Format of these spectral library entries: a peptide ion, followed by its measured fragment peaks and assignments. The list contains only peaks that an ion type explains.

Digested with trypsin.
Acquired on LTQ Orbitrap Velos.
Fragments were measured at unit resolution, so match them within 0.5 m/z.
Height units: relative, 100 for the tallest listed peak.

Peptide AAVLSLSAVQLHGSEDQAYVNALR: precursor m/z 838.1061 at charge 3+
473.38 22 y4
572.43 28 y5
730.65 20 y13^2
735.48 52 y6
736.52 22 y6 isotope
787.18 32 y14^2
794.59 23 b9-18
806.55 36 y7
812.65 19 b9
851.16 23 y15^2
889.74 78 b18^2
900.73 60 y16^2
935.89 31 y17^2
979.73 100 y18^2
1020.81 30 b20^2
1036.25 38 y19^2
1079.79 72 y20^2
1136.35 35 y21^2
1169.93 20 b23^2
P(correct): 0.99